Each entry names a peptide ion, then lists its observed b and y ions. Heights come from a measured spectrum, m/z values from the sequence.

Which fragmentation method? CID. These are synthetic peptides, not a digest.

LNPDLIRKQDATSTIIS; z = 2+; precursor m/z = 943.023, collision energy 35
325.187   1 <b3>
440.214   6 <b4>
520.298   1 <y5>
539.822   1 <b9^2>
553.298   9 <b5>
597.336   2 <b10^2>
621.345   2 <y6>
632.854   3 <b11^2>
666.382   9 <b6>
666.878   3 <y12^2>
683.378   6 <b12^2>
692.383   3 <y7>
723.420   11 <y13^2>
726.894   6 <b13^2>
777.418   29 <b14^2>
780.933   2 <y14^2>
807.409   6 <y8>
822.483   21 <b7>
829.460   40 <y15^2>
833.960   33 <b15^2>
886.481   5 <y16^2>
890.502   100 <b16^2>
950.578   10 <b8>
1063.563   7 <y10>
1078.637   16 <b9>
1193.664   40 <b10>
1219.664   8 <y11>
1264.701   11 <b11>
1332.748   4 <y12>
1365.749   7 <b12>
1445.832   5 <y13>
1452.781   2 <b13>
1553.828   4 <b14>
1657.912   2 <y15>

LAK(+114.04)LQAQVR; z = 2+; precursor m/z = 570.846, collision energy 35
175.119   4 <y1>
185.128   1 <b2>
274.187   10 <y2>
301.174   4 <y5^2>
402.246   19 <y3>
427.266   56 <b3>
473.283   37 <y4>
478.785   100 <y7^2>
483.790   5 <b8^2>
514.304   33 <y8^2>
540.350   31 <b4>
601.342   51 <y5>
668.409   16 <b5>
714.426   73 <y6>
739.446   10 <b6>
867.505   8 <b7>
956.564   8 <y7>
966.573   12 <b8>

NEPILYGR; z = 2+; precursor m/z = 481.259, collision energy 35
232.140   4 <y2>
244.093   34 <b2>
341.146   1 <b3>
359.716   49 <y6^2>
395.204   8 <y3>
424.237   2 <y7^2>
454.230   2 <b4>
508.288   7 <y4>
567.314   3 <b5>
621.372   3 <y5>
718.425   100 <y6>
730.377   3 <b6>

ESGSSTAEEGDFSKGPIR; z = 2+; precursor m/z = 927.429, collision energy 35
361.135   2 <b4>
385.256   10 <y3>
442.277   60 <y4>
448.167   2 <b5>
488.764   1 <y9^2>
549.215   3 <b6>
553.285   5 <y10^2>
570.372   17 <y5>
617.807   4 <y11^2>
620.252   3 <b7>
653.325   9 <y12^2>
657.404   32 <y6>
703.849   15 <y13^2>
735.305   1 <b15^2>
747.365   26 <y14^2>
749.295   7 <b8>
783.831   1 <b16^2>
790.881   8 <y15^2>
804.473   100 <y7>
819.392   53 <y16^2>
840.373   2 <b17^2>
862.908   64 <y17^2>
878.337   13 <b9>
919.500   20 <y8>
976.521   97 <y9>
1050.386   21 <b11>
1105.564   80 <y10>
1197.454   5 <b12>
1234.606   61 <y11>
1284.486   4 <b13>
1305.643   48 <y12>
1406.691   17 <y13>
1412.581   9 <b14>
1469.603   3 <b15>
1493.723   7 <y14>
1679.740   8 <b17>

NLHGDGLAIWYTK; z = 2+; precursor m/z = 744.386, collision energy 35
248.160   2 <y2>
365.193   5 <b3>
411.224   4 <y3>
537.242   4 <b5>
594.263   1 <b6>
597.303   13 <y4>
630.822   100 <y11^2>
687.364   5 <y12^2>
707.347   4 <b7>
710.387   4 <y5>
778.384   4 <b8>
781.424   6 <y6>
891.468   11 <b9>
894.508   1 <y7>
951.530   9 <y8>
1066.557   5 <y9>
1077.548   5 <b10>
1123.578   28 <y10>
1240.611   4 <b11>
1260.637   6 <y11>
1341.659   1 <b12>

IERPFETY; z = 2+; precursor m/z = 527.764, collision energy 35
182.081   41 <y1>
243.134   11 <b2>
283.129   60 <y2>
386.703   4 <b6^2>
399.235   67 <b3>
412.171   3 <y3>
437.227   100 <b7^2>
496.288   4 <b4>
643.356   17 <b5>
656.293   53 <y5>
772.399   95 <b6>
812.394   25 <y6>
873.446   95 <b7>
941.436   4 <y7>

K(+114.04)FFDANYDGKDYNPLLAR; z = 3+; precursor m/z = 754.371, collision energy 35
246.156   4 <y2>
285.192   3 <y5^2>
326.658   1 <b4^2>
342.214   1 <y6^2>
359.240   4 <y3>
362.177   6 <b5^2>
390.214   22 <b2>
423.745   1 <y7^2>
472.324   2 <y4>
481.259   1 <y8^2>
537.282   20 <b3>
545.306   4 <y9^2>
569.377   46 <y5>
573.817   46 <y10^2>
586.754   1 <b9^2>
631.330   13 <y11^2>
650.801   3 <b10^2>
652.309   12 <b4>
683.420   25 <y6>
708.315   19 <b11^2>
712.862   19 <y12^2>
723.346   11 <b5>
769.884   12 <y13^2>
789.847   9 <b12^2>
805.402   56 <y14^2>
837.389   10 <b6>
846.483   28 <y7>
862.916   28 <y15^2>
895.394   2 <b14^2>
936.450   100 <y16^2>
951.936   3 <b15^2>
961.510   33 <y8>
1000.452   7 <b7>
1008.479   9 <b16^2>
1009.984   36 <y17^2>
1043.997   4 <b17^2>
1089.605   3 <y9>
1115.479   16 <b8>
1146.627   8 <y10>
1172.501   2 <b9>
1261.654   3 <y11>

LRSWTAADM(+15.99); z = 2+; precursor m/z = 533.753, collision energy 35
166.053   12 <y1>
270.192   10 <b2>
272.156   2 <b4^2>
281.080   45 <y2>
352.117   29 <y3>
357.224   4 <b3>
358.198   8 <b6^2>
393.716   2 <b7^2>
423.154   35 <y4>
451.230   13 <b8^2>
477.211   18 <y8^2>
524.202   100 <y5>
543.304   20 <b4>
644.352   36 <b5>
710.281   11 <y6>
715.389   68 <b6>
786.426   94 <b7>
797.313   14 <y7>
901.453   55 <b8>

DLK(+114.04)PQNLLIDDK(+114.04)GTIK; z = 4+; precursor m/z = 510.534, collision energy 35
229.118   7 <b2>
236.132   3 <b3^2>
260.197   1 <y2>
330.706   1 <y5^2>
348.687   3 <b5^2>
372.880   2 <y9^3>
388.219   3 <y6^2>
405.709   4 <b6^2>
410.575   5 <y10^3>
418.266   3 <y4>
445.733   4 <y7^2>
448.589   6 <y11^3>
462.251   20 <b7^2>
471.256   27 <b3>
491.275   41 <y12^3>
502.275   20 <y8^2>
518.793   3 <b8^2>
523.626   100 <y13^3>
541.290   1 <b12^3>
558.817   57 <y9^2>
560.297   8 <b13^3>
568.309   2 <b4>
575.335   1 <b9^2>
593.979   2 <b14^3>
604.339   69 <y14^3>
615.359   10 <y10^2>
631.674   1 <b15^3>
632.848   2 <b10^2>
642.034   5 <y15^3>
660.404   2 <y5>
672.380   19 <y11^2>
696.367   2 <b5>
784.936   4 <y13^2>
810.410   2 <b6>
890.458   3 <y7>

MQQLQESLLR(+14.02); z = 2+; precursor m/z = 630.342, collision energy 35
189.135   5 <y1>
260.106   27 <b2>
302.219   12 <y2>
388.165   23 <b3>
415.303   9 <y3>
501.249   37 <b4>
502.335   33 <y4>
564.822   13 <y9^2>
758.350   12 <b6>
759.436   64 <y6>
845.382   4 <b7>
872.520   50 <y7>
958.466   7 <b8>
1000.579   100 <y8>
1071.550   12 <b9>
1128.637   2 <y9>

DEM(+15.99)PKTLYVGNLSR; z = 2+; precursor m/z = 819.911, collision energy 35
392.112   5 <b3>
546.299   32 <y5>
575.833   14 <y10^2>
624.359   68 <y11^2>
645.368   23 <y6>
689.340   9 <b12^2>
697.877   55 <y12^2>
718.308   5 <b6>
762.398   100 <y13^2>
808.431   41 <y7>
921.515   45 <y8>
1022.563   73 <y9>
1150.545   9 <b10>
1247.711   68 <y11>

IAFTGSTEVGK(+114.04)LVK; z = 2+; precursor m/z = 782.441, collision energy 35
246.181   3 <y2>
332.197   7 <b3>
359.265   23 <y3>
433.245   6 <b4>
443.771   5 <y7^2>
490.266   9 <b5>
494.295   3 <y8^2>
537.811   6 <y9^2>
566.322   12 <y10^2>
577.298   7 <b6>
601.403   12 <y4>
603.312   8 <b11^2>
616.846   39 <y11^2>
658.425   71 <y5>
659.854   30 <b12^2>
678.346   18 <b7>
690.380   100 <y12^2>
709.388   12 <b13^2>
725.899   75 <y13^2>
757.493   46 <y6>
807.388   10 <b8>
886.536   31 <y7>
906.457   15 <b9>
963.478   7 <b10>
987.583   33 <y8>
1074.615   27 <y9>
1131.637   49 <y10>
1205.616   18 <b11>
1232.684   21 <y11>
1318.700   10 <b12>
1379.753   1 <y12>
1417.769   23 <b13>
1450.790   2 <y13>

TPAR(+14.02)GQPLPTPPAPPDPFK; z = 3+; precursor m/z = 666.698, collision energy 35
361.701   3 <b7^2>
391.234   16 <y3>
418.243   41 <b8^2>
466.769   5 <b9^2>
483.258   100 <y9^2>
517.293   21 <b10^2>
565.819   5 <b11^2>
582.308   51 <y11^2>
614.346   4 <b12^2>
625.342   6 <b6>
638.850   2 <y12^2>
649.864   6 <b13^2>
687.377   3 <y13^2>
700.366   4 <y6>
804.431   7 <b16^2>
835.478   48 <b8>
868.456   15 <y8>
965.509   19 <y9>
1033.579   32 <b10>
1066.557   2 <y10>
1163.609   26 <y11>